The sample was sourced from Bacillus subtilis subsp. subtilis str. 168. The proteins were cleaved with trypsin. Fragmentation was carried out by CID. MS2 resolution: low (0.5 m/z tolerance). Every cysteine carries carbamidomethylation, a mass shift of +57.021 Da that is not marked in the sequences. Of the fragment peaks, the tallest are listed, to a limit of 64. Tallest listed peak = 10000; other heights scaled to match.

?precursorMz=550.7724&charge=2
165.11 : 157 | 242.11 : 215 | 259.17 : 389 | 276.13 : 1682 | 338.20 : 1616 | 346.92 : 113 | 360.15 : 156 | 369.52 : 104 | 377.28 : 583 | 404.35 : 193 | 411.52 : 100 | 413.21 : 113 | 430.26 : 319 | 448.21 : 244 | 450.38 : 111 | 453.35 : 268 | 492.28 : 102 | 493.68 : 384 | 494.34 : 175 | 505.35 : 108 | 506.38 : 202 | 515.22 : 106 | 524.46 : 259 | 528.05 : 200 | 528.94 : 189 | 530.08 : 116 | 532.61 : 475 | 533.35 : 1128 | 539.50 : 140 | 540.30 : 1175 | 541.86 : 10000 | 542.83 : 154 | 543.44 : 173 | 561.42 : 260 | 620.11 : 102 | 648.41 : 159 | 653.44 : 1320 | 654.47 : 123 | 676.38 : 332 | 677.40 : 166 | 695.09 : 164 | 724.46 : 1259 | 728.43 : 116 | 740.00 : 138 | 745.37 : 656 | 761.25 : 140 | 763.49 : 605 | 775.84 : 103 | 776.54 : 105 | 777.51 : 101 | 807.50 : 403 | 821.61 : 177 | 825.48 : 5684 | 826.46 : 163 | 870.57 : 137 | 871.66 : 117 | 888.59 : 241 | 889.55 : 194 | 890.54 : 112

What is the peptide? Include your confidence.
FQTALSDYR
P(correct): 0.99

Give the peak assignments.
338.20 → y2
453.35 → y3
540.30 → y4
653.44 → y5
724.46 → y6
825.48 → y7
276.13 → b2
377.28 → b3
448.21 → b4
561.42 → b5
763.49 → b7
807.50 → y7-H2O
259.17 → b2-NH3
430.26 → b4-H2O
745.37 → b7-H2O
533.35 → a5
541.86 → precursor-H2O^2
654.47 → y5+i
826.46 → y7+i

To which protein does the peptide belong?
Transcriptional regulatory protein MalR (malR, O05251), residues 111 to 119.

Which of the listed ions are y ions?
y2, y3, y4, y5, y6 and y7.

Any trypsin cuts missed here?
No.

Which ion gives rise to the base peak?
m/z 541.86 is due to precursor-H2O^2, that is, the whole peptide after loss of water.